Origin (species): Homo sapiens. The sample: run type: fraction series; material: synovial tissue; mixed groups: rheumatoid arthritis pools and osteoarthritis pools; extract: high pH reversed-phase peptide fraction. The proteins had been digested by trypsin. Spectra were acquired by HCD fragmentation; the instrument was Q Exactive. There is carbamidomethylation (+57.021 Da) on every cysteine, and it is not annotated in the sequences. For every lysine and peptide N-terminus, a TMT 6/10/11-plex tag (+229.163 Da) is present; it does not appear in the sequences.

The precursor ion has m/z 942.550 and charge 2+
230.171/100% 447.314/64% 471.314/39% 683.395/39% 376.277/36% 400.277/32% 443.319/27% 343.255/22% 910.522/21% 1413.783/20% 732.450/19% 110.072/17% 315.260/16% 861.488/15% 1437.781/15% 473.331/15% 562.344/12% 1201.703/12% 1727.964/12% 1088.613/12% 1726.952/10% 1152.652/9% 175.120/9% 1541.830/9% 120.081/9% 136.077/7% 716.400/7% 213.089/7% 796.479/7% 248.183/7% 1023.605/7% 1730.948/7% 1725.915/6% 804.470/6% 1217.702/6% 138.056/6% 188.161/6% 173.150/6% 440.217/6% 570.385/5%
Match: LGAPDINIEGLDAK
Reliability: 99%
Formula: C78[13C]8H144N18[15N]2O26
Share of listed intensity explained: 79%
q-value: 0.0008
Source protein: Neuroblast differentiation-associated protein AHNAK (AHNAK, Q09666)
Species: Homo sapiens
Termini: one end was not made by the enzyme
Residues the ladder does not order: P4-D5, G10-L11
Peak annotations: [(213.089, "int(PD)"), (230.171, "cleaved tag"), (315.260, "a1"), (343.255, "b1"), (376.277, "y1"), (400.277, "b2"), (440.217, "int(PDIN)"), (443.319, "a3"), (447.314, "y2"), (471.314, "b3"), (562.344, "y3"), (683.395, "b5"), (732.450, "y5"), (796.479, "b6"), (861.488, "y6"), (910.522, "b7"), (1023.605, "b8"), (1088.613, "y8"), (1152.652, "b9"), (1201.703, "y9"), (1413.783, "y11"), (1437.781, "b12"), (1541.830, "y13")]